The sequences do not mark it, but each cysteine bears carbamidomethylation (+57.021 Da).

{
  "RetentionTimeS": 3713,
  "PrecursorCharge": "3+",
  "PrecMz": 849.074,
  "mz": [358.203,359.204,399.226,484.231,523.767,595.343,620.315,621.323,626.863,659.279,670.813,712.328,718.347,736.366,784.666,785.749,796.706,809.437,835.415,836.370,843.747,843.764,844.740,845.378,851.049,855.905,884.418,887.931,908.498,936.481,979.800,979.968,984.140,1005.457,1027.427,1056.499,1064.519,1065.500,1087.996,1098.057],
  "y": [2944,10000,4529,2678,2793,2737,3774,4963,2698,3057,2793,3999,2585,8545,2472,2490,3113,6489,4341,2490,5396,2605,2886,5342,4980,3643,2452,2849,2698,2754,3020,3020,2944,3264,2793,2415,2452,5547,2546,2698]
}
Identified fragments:
  359.20 y3
  399.23 b4
  523.77 y9-H2O(2+)
  595.34 b6
  718.35 y6-H2O
  736.37 y6
  809.44 b8
  835.42 y7
  908.50 b9
  936.48 y8
  1064.52 y9
  1065.50 y20-NH3(2+)
Rank 1: GLVEPVDVVDNADGTQTVN(deam)YVPSR (prob. 0.90)
Mods: deamidation on N19
Chemical formula: C109H173N29O41
Calculated mass: 2544.2344 Da
Explained intensity: 38%
Cleavages seen: 9 of 23
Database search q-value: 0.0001
Species: Homo sapiens
Residues whose order the peaks leave open: G1-E4, P5-V6, D7-V8, D10-T15, N19-V21, P22-R24

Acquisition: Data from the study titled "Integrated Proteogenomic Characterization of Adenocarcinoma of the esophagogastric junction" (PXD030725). Organism of origin: Homo sapiens. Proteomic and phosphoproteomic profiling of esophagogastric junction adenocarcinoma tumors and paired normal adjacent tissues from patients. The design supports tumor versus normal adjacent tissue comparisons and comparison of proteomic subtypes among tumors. Conditions of this sample: material: esophagogastric junction tissue. Cleaved with trypsin. Mass spectrometer used: autoflex.